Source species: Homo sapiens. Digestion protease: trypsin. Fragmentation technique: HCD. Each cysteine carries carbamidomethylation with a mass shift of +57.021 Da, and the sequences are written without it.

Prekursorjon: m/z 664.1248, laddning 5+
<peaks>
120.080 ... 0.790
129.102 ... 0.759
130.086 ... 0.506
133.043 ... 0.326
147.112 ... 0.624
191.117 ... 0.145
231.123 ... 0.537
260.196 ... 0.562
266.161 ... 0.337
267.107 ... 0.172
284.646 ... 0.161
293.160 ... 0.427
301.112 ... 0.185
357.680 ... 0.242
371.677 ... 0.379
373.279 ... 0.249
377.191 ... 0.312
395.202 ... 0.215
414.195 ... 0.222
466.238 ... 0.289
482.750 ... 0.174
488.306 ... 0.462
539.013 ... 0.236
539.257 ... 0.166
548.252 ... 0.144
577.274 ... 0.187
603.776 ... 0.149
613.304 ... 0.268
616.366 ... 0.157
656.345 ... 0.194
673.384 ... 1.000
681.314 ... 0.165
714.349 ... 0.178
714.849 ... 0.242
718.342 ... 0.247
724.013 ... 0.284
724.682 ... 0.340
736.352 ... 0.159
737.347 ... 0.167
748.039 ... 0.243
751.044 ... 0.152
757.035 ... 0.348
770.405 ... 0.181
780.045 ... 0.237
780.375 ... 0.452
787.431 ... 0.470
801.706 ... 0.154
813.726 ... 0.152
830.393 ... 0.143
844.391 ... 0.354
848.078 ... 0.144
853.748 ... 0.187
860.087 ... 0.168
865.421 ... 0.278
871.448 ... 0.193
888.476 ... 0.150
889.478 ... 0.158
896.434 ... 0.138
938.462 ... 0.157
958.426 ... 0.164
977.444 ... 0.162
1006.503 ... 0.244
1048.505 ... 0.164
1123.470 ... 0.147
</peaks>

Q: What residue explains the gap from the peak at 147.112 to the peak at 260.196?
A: A difference of 113.084 is observed; it matches leucine or isoleucine (L/I), residue mass 113.084.

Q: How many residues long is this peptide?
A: Length: 28 residues.

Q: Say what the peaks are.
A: 147.112 = y1 +K; 260.196 = y2 +I; 373.279 = y3 +L; 488.306 = y4 +D; 616.366 = y5 +Q; 673.384 = y6 +G; 787.431 = y7 +N; 888.476 = y8 +T; 1048.505 = y9 +C; 1006.503 = y17++; 266.161 = b2 +KH; 395.202 = b3 +E; 466.238 = b4 +A; 613.304 = b5 +F; 371.677 = b6++ +E; 958.426 = b8 +TD; 603.776 = b10++ +FT; 724.013 = b18+++; 757.035 = b19+++ +V; 129.102 = y1-H2O; 130.086 = y1-NH3; 770.405 = y7-NH3; 871.448 = y8-NH3; 377.191 = b3-H2O; 267.107 = int HE; 301.112 = int GQD; 414.195 = int GQDL; 120.080 = Imm-F; 133.043 = Imm-C(cam); 889.478 = y8 isotope

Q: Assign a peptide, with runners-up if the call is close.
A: KHEAFETDFTVHKDRVNDVCTNGQDLIK (confidence 0.99)

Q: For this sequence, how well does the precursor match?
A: Theoretical m/z 664.1261; mass error -2.0 ppm.

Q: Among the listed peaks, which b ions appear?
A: b2, b3, b4, b5, b6, b8, b10, b18 and b19.

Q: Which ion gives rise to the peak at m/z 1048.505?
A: It is y9 at m/z 1048.505: the last 9 residues (CTNGQDLIK), charge 1+.